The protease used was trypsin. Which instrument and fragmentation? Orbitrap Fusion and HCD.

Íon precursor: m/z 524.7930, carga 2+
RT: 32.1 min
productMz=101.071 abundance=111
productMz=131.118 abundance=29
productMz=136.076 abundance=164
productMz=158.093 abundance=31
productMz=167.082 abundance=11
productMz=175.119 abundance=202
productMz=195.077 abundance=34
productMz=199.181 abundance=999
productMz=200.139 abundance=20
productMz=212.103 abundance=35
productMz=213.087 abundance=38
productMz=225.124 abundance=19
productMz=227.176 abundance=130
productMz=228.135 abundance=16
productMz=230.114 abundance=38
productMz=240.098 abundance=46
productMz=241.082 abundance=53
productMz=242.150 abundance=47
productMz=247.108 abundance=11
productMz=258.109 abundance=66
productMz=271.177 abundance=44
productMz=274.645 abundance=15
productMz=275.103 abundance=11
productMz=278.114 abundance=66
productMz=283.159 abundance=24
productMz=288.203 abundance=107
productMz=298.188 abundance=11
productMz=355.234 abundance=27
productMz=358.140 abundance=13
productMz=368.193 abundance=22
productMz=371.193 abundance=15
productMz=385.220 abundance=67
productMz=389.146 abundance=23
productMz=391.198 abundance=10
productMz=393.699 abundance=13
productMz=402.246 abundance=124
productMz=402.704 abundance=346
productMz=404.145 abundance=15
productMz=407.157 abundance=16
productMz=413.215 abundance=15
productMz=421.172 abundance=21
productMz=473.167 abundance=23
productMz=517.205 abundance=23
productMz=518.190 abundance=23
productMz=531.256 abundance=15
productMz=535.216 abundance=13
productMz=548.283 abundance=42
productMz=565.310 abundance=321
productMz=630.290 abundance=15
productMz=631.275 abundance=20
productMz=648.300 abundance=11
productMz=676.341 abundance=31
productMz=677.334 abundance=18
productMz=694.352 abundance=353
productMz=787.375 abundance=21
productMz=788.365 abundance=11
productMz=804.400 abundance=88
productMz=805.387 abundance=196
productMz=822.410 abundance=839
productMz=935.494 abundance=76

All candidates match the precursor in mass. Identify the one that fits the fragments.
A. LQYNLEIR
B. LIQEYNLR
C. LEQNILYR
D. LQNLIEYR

Choice B (LIQEYNLR). Matching b and y ions: 4 for A, 10 for B, 3 for C and 3 for D.

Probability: 99%
Marked peaks: 175.119 = y(1), 288.203 = y(2), 402.246 = y(3), 565.310 = y(4), 283.159 = y(4)^2, 694.352 = y(5), 822.410 = y(6), 935.494 = y(7), 227.176 = b(2), 355.234 = b(3), 158.093 = y(1)-NH3, 271.177 = y(2)-NH3, 385.220 = y(3)-NH3, 548.283 = y(4)-NH3, 274.645 = y(4)-NH3^2, 676.341 = y(5)-H2O, 804.400 = y(6)-H2O, 805.387 = y(6)-NH3, 402.704 = y(6)-H2O^2, 199.181 = a(2), 200.139 = NL-CO internal, 228.135 = NL internal, 230.114 = QE-CO internal, 240.098 = QE-H2O internal, 242.150 = IQ internal, 258.109 = QE internal, 278.114 = YN internal, 371.193 = IQE internal, 389.146 = EYN-H2O internal, 391.198 = YNL internal, 407.157 = EYN internal, 421.172 = QEY internal, 535.216 = QEYN internal, 101.071 = Q immonium, 136.076 = Y immonium